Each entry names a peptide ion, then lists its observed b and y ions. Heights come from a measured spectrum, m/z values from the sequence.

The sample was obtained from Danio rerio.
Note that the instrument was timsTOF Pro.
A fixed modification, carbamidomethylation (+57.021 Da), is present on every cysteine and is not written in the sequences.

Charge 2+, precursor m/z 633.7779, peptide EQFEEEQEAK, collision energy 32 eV
258.108/100 (b2) | 347.193/51 (y3) | 475.251/85 (y4) | 534.219/65 (b4) | 604.294/60 (y5)
663.262/81 (b5) | 733.336/26 (y6) | 862.379/66 (y7) | 1009.447/18 (y8) | 1049.406/21 (b8)
1120.443/13 (b9)

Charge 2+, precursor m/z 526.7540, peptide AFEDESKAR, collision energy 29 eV
219.113/17 (b2) | 374.251/22 (y3) | 461.283/31 (y4) | 463.182/11 (b4) | 590.326/37 (y5)
705.353/49 (y6) | 807.352/8 (b7) | 834.395/100 (y7) | 981.464/3 (y8)

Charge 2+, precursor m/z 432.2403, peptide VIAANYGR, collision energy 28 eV
213.160/10 (b2) | 232.140/13 (y2) | 284.197/2 (b3) | 395.204/7 (y3) | 509.247/16 (y4)
580.284/25 (y5) | 651.321/100 (y6) | 764.405/13 (y7)

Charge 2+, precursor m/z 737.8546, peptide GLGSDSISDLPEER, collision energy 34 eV
228.134/30 (b3) | 304.162/40 (y2) | 315.166/32 (b4) | 430.193/38 (b5) | 433.204/23 (y3)
517.225/23 (b6) | 530.257/100 (y4) | 630.309/31 (b7) | 643.341/36 (y5) | 717.341/29 (b8)
758.368/26 (y6) | 832.368/85 (b9) | 845.400/67 (y7) | 945.452/10 (b10) | 958.484/40 (y8)
1042.505/11 (b11) | 1045.516/39 (y9) | 1160.543/54 (y10) | 1247.575/11 (y11)